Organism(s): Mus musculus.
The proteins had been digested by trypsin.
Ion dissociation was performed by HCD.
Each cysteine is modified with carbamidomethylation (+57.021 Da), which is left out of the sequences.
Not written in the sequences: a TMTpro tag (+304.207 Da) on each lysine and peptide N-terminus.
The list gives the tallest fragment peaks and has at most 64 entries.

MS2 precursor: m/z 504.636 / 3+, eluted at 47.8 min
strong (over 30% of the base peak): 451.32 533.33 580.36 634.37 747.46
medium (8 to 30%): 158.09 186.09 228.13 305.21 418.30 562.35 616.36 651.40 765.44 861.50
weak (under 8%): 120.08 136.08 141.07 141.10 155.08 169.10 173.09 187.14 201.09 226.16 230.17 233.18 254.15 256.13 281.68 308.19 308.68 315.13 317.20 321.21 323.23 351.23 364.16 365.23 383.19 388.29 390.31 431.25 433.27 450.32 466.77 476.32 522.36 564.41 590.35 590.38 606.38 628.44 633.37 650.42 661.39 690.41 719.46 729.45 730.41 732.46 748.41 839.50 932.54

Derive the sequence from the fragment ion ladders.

For precursor m/z 504.636 and charge 3+: neutral mass 1510.886 Da.

y series, C-terminal end first, starting from the mass of water plus a proton (19.018):
y1 451.32: +432.30 = K(+304.21)
y2 580.36: +129.04 = E
y3 651.40: +71.04 = A
y4 765.44: +114.04 = N
How far from the last y ion to MH+? 746.45 = an open gap

b ions: N-terminus first, starting mass one proton (1.007):
b1 418.30: +417.29 = L/I with the terminal +304.21
b2 533.33: +115.03 = D
b3 634.37: +101.04 = T
b4 747.46: +113.09 = L/I
b5 861.50: +114.04 = N
b6 932.54: +71.04 = A
Final b -> MH+ less water: 561.34 = tentatively E + K(+304.21), order unknown

Peptide match LDTLNAEK; calc. mass 1510.885 Da. Caveat: nothing in these steps tells L from I.

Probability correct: 99%
Annotated peaks: 451.32 = y1; 634.37 = b3; 580.36 = y2; 747.46 = b4; 533.33 = b2; 616.36 = b3-H2O; 651.40 = y3; 765.44 = y4; 861.50 = b5; 562.35 = y2-H2O; 418.30 = b1; 158.09 = int. NA-CO; 305.21 = cleaved tag; 186.09 = int. NA; 228.13 = int. LN; 281.68 = y2-H2O++; 173.09 = int. AE-CO; 719.46 = a4; 748.41 = y4-NH3; 606.38 = a3; 729.45 = b4-H2O; 201.09 = int. AE; 317.20 = y3-H2O++; 390.31 = a1; 315.13 = int. NAE; 431.25 = y5-NH3++; 932.54 = b6; 226.16 = y1++